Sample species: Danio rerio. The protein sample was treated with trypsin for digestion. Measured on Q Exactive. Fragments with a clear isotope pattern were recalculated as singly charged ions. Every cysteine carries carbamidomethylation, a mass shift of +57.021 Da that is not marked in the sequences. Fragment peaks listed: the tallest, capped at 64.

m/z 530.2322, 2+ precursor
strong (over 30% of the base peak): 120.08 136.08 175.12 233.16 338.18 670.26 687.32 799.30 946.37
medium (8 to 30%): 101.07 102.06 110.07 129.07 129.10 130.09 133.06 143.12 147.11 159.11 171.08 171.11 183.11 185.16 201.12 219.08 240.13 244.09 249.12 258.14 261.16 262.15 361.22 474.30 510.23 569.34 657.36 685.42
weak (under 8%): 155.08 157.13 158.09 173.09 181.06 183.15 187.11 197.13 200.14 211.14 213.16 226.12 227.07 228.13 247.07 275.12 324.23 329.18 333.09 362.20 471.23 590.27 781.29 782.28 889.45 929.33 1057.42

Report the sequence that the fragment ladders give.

Precursor (2+) at m/z 530.2322: neutral mass 1058.450 Da.

y series, reading in from the C-terminus, initial value water plus a proton (19.018):
y1 175.12: +156.10 = R
y2 338.18: +163.06 = Y
y4 510.23: +172.05 = a gap consistent with D + G
y5 670.26: +160.03 = C(+57.02)
y6 799.30: +129.04 = E
y7 946.37: +147.07 = F
Delta (MH+ - last y): 113.09 = L/I

Combined: LFEC[gap 172.05]YR. These steps give only the mass of each gap. Read L as L or I.

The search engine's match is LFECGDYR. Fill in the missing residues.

GD accounts for the 172.05 gap (calc. 172.048).
Peptide mass: 1058.449 Da (calculated).

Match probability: 99%
Labelled peaks: 102.06 is Imm-E, 120.08 is Imm-F, 136.08 is Imm-Y, 158.09 is y1-NH3, 175.12 is y1, 233.16 is a2, 261.16 is b2, 333.09 is int. CGD, 338.18 is y2, 362.20 is a3, 510.23 is y4, 670.26 is y5, 781.29 is y6-H2O, 782.28 is y6-NH3, 799.30 is y6, 946.37 is y7